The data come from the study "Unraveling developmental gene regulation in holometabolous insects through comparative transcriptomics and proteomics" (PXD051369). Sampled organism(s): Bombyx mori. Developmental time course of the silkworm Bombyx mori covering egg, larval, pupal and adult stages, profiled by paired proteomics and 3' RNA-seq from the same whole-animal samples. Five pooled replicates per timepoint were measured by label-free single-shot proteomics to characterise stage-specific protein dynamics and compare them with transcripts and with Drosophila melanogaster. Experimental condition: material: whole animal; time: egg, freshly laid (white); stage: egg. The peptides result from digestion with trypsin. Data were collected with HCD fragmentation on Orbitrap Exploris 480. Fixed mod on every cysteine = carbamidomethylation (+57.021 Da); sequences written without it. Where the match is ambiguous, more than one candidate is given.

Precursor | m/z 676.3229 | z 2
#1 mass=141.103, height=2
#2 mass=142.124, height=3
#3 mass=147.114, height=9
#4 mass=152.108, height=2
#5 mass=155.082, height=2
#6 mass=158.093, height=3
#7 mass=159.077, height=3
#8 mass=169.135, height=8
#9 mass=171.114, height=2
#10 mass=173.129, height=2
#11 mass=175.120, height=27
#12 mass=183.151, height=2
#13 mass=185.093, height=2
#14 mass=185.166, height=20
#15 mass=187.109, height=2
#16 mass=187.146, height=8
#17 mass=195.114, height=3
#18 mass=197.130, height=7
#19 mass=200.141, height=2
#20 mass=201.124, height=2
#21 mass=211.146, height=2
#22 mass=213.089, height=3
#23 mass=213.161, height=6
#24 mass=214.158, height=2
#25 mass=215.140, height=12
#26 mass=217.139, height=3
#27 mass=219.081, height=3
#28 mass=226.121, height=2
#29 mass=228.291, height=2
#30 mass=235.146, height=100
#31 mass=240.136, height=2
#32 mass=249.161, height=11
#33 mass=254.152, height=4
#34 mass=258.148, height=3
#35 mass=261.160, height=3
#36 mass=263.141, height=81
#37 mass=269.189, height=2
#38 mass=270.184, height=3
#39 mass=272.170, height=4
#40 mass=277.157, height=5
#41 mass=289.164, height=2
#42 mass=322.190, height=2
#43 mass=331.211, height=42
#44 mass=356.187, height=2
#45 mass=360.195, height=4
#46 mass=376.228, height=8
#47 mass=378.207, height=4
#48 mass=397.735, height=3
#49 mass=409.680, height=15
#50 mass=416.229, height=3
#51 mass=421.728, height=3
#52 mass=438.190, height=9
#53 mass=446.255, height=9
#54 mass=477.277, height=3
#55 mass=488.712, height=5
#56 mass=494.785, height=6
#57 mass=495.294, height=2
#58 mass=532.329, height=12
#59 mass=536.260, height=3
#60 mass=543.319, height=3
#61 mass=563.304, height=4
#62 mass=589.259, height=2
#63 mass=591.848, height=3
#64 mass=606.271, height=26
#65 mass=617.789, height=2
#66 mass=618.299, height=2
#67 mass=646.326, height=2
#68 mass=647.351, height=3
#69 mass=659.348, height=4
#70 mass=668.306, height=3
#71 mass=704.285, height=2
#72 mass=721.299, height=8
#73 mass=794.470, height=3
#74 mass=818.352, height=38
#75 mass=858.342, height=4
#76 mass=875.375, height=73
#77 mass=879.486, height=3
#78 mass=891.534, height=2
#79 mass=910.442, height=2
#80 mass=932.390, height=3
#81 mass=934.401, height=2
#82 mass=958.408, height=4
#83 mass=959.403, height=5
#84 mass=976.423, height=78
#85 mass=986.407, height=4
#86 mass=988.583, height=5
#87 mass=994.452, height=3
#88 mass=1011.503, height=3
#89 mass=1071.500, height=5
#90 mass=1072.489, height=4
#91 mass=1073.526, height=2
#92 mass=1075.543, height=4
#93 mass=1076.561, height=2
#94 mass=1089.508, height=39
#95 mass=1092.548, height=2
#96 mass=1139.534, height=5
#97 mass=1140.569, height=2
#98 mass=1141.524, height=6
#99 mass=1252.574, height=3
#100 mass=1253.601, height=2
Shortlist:
1) VYLTGPDCDGVR [firm]
Modifications: only the fixed ones
Elemental formula: C57H90N16O20S
Error: +5.5 ppm
Explained intensity: 73%
Cleavages seen: 9 of 11
From protein: Proteasomal ATPase-associated factor 1 (A0A8R2ANJ9)
Taxon: Bombyx mori
Interpreted peaks: y1 175.12, y3 331.21, y5 606.27, y6 721.30, y7 818.35, y7²⁺ 409.68, y8 875.38, y8²⁺ 438.19, y9 976.42, y9²⁺ 488.71, y10 1089.51, y11 1252.57, b2 263.14, b3 376.23, b4 477.28, y1-NH3 158.09, y8-NH3 858.34, y9-H2O 958.41, y9-NH3 959.40, y10-H2O 1071.50, y10-NH3 1072.49, y11-H2O²⁺ 617.79, a2 235.15, internal GP 155.08, internal TG 159.08, internal PD-CO 185.09, internal LT-CO 187.15, internal LT-H2O 197.13, internal PD 213.09, internal LT 215.14, internal YL-CO 249.16, internal YL 277.16, internal YLT-H2O 360.20, internal YLT 378.21